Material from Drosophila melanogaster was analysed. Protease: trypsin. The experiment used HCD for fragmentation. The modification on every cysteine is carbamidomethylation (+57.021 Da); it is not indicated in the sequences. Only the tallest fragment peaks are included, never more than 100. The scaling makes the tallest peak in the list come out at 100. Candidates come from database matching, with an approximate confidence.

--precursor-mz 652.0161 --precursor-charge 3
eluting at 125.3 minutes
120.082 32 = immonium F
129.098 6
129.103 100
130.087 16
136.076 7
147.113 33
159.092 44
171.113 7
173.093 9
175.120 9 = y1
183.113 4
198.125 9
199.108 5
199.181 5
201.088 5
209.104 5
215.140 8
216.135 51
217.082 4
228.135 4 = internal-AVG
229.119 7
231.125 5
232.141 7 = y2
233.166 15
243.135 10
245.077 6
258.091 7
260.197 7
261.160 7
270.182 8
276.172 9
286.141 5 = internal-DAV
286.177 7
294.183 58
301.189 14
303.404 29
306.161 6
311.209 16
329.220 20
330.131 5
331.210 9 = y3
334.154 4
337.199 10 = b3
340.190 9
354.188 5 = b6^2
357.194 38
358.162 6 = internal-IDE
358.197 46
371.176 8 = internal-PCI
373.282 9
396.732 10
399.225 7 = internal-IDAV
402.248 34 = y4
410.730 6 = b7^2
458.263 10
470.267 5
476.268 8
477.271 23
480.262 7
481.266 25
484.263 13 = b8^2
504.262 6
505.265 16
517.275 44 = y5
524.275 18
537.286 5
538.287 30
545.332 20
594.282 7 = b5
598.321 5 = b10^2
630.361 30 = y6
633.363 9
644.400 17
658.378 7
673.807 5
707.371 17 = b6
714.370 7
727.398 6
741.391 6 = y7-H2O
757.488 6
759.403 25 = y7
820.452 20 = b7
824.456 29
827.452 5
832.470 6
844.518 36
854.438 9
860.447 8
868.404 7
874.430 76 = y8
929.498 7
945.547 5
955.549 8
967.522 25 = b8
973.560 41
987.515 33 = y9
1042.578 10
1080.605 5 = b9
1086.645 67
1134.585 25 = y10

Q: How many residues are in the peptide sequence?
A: 17 residues in total.

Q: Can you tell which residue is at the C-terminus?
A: R (arginine).

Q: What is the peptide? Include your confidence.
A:
1. KHAPCILFIDEIDAVGR [99%]

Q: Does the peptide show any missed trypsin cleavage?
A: After K1; 1 in total.

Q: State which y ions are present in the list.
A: y1, y2, y3, y4, y5, y6, y7, y8, y9 and y10.

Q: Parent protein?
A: AFG3 like matrix AAA peptidase subunit 2, isoform A (Afg3l2, Q8T4G5), residues 418 to 434.

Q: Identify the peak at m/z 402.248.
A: The peak at m/z 402.248 is y4: the last 4 residues (AVGR), charge 1+.